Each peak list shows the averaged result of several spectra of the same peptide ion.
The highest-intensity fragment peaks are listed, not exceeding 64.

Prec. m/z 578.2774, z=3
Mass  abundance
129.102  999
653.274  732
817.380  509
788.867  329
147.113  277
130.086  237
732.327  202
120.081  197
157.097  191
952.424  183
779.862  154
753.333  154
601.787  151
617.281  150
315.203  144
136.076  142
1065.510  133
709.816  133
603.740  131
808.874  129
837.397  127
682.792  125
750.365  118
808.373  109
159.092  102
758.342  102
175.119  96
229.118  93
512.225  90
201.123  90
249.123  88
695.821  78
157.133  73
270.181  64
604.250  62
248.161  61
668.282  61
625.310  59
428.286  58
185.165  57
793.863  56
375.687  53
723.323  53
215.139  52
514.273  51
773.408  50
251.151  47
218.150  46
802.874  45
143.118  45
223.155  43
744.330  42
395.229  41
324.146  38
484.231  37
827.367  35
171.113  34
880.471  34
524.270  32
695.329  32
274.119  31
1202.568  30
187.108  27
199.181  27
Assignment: GVSTWHLN[+0.9840]SPEEFTK 0.99
Mods: deamidation on N8
Formula: C78H113N19O26
Cleavages seen: 10 of 14
Order not shown by the fragments: G1-V2, S3-W5, P10-E11
Peak annotations:
a2 129.102
y13^2 788.867
y1 147.113
y1-NH3 130.086
imm(F) 120.081
b2 157.097
y8 952.424
y13-H2O^2 779.862
y10^2 601.787
y9 1065.510
y7 837.397
y6 750.365
imm(W) 159.092
int LN[+0.9840] 229.118
int STWH 512.225
int LN[+0.9840]-CO 201.123
int FT 249.123
y2 248.161
b14^2 793.863
y6^2 375.687
int HL 251.151
int HL-CO 223.155
y3 395.229
int WH 324.146
y4 524.270
y10 1202.568
int VS 187.108

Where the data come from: In terms of species, the sample is from Escherichia coli. How were the ions fragmented? By HCD.